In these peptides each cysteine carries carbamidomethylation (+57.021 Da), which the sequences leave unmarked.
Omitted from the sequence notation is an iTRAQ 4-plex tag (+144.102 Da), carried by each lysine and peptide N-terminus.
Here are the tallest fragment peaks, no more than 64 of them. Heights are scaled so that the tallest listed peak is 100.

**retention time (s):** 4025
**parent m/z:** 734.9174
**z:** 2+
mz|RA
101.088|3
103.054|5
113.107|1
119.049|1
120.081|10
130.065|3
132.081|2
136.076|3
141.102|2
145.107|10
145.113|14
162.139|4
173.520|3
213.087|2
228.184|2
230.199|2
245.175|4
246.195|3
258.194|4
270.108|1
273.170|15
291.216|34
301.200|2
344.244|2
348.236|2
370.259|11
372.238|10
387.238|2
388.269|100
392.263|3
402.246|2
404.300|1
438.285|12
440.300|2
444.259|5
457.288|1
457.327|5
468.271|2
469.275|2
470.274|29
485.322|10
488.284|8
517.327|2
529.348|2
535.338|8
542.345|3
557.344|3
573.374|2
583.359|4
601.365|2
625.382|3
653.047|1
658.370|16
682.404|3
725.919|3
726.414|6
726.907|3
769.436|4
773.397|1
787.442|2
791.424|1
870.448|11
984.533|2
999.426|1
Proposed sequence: QVIGTGSFFPK 99%
Elemental formula: C64[13C]6H109N15[15N]2O17
Monoisotopic mass: 1467.8329 Da
Precursor error: -8.6 ppm
Share of listed intensity explained: 56%
Bond coverage: 9 of 10
Order not shown by the fragments: T5-G6
Labelled peaks: imm(F) (120.081); a1 (245.175); b1 (273.170); y1 (291.216); a2 (344.244); y2-H2O (370.259); b2 (372.238); y2 (388.269); a3 (457.327); b3 (485.322); y3-H2O (517.327); y3 (535.338); b4 (542.345); b5-H2O (625.382); y4 (682.404); prec-H2O²⁺ (725.919); prec-NH3²⁺ (726.414); y5 (769.436); b7 (787.442); y8 (984.533)

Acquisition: The sample was obtained from Homo sapiens. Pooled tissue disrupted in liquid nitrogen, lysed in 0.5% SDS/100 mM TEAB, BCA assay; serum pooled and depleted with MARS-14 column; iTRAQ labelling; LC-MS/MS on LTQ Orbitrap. Sample conditions: material: brain vessel tissue; groups in itraq mix: control and three intracranial aneurysm subgroups (pooled). Proteins were digested with trypsin. Instrument used: LTQ Orbitrap. Fragmentation used: HCD.